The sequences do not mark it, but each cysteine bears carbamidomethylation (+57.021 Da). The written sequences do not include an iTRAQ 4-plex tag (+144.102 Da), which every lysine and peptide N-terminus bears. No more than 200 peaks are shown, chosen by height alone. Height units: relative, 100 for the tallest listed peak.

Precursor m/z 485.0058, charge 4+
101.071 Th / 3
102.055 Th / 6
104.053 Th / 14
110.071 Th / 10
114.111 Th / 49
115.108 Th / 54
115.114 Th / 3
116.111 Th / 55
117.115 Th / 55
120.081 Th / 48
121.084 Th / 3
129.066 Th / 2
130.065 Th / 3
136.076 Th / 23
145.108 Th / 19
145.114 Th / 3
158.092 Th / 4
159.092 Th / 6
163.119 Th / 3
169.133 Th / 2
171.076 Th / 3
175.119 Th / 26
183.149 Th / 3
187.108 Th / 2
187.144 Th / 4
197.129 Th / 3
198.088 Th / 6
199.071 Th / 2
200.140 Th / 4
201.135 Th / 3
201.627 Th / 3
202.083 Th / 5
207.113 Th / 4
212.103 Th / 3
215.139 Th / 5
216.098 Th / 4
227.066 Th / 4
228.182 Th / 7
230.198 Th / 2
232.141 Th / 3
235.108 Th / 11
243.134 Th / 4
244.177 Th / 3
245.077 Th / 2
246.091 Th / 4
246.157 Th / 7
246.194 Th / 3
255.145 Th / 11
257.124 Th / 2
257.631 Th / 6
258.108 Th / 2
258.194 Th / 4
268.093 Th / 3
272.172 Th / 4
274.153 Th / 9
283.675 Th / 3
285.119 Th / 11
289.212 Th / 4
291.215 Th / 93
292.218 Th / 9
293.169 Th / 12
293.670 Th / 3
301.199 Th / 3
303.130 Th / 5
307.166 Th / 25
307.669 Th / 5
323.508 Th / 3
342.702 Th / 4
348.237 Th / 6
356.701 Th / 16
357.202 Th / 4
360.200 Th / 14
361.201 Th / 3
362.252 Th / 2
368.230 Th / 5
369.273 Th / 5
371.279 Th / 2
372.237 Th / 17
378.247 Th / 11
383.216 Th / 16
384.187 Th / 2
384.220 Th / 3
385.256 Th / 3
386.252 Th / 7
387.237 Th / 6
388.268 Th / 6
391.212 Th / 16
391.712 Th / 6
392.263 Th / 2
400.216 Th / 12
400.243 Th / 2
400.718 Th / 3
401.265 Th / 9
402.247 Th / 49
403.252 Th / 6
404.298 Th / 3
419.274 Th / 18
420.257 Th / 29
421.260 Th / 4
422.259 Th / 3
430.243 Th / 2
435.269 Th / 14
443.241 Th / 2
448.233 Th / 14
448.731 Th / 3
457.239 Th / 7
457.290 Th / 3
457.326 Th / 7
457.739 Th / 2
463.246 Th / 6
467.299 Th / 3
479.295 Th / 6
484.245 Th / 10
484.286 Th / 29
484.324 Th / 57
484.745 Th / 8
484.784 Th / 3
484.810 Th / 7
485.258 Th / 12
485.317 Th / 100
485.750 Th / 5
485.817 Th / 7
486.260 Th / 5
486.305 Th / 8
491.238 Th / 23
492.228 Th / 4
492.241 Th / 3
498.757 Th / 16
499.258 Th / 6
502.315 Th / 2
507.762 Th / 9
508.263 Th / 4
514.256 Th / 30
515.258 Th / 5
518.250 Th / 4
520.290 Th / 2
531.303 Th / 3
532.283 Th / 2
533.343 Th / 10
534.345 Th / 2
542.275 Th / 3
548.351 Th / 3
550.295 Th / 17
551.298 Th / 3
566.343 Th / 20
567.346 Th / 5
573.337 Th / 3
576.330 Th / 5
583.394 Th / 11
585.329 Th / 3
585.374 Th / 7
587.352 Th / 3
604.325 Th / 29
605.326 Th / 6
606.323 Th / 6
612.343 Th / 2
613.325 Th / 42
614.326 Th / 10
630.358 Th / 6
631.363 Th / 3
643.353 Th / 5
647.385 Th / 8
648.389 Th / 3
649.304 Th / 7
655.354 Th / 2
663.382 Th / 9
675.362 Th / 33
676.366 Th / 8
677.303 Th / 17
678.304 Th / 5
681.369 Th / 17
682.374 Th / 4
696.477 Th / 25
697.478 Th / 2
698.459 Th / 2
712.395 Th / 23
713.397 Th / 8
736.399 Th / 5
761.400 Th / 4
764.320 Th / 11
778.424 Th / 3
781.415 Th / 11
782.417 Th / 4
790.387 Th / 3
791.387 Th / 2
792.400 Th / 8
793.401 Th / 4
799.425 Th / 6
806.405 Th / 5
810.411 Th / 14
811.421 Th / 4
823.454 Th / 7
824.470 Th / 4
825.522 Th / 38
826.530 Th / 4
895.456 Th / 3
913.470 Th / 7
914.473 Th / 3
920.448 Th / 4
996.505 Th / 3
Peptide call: THMVVSNTLEDFQK, 99%
Chemical formula: C79[13C]6H137N21[15N]2O26S
Monoisotopic mass: 1935.9968 Da
Precursor error: -1.4 ppm
Intensity explained: 49%
Bond coverage: 13 of 13
Observed mass: 1935.994 Da
Residues whose order the peaks leave open: none
Annotation:
101.071,Q immonium
102.055,E immonium
104.053,M immonium
110.071,H immonium
114.111,reporter ion
115.108,reporter ion
115.114,reporter ion
116.111,reporter ion
117.115,reporter ion
120.081,F immonium
121.084,F immonium M+1
145.108,intact tag
187.108,VS internal
187.144,TL-CO internal
197.129,TL-H2O internal
198.088,NT-H2O internal
201.627,y_2-NH3^2
202.083,SN internal
215.139,TL internal
216.098,NT internal
227.066,ED-H2O internal
243.134,LE internal
245.077,ED internal
246.157,b_1
257.631,b_3^2
283.675,y_3^2
285.119,SNT-H2O internal
291.215,y_1
292.218,y_1 M+1
303.130,SNT internal
307.166,b_4^2
307.669,b_4^2 M+1
356.701,b_5^2
357.202,b_5^2 M+1
383.216,b_2
384.220,b_2 M+1
391.212,b_6-H2O^2
391.712,b_6-H2O^2 M+1
400.216,b_6^2
400.718,b_6^2 M+1
401.265,y_2-H2O
402.247,y_2-NH3
403.252,y_2-NH3 M+1
419.274,y_2
448.233,b_7-H2O^2
448.731,b_7-H2O^2 M+1
457.239,b_7^2
457.739,b_7^2 M+1
498.757,b_8-H2O^2
499.258,b_8-H2O^2 M+1
507.762,b_8^2
508.263,b_8^2 M+1
514.256,b_3
515.258,b_3 M+1
566.343,y_3
567.346,y_3 M+1
585.329,a_4
613.325,b_4
614.326,b_4 M+1
681.369,y_4
682.374,y_4 M+1
712.395,b_5
713.397,b_5 M+1
781.415,b_6-H2O
782.417,b_6-H2O M+1
792.400,y_5-H2O
793.401,y_5-H2O M+1
799.425,b_6
810.411,y_5
811.421,y_5 M+1
895.456,b_7-H2O
913.470,b_7
914.473,b_7 M+1
996.505,b_8-H2O

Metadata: Sample source (organism): Mus musculus. Sample conditions: material: sperm; itraq mix: Cmtm4 knockout and wild type. The proteins underwent trypsin digestion. Instrument for these spectra: Q Exactive.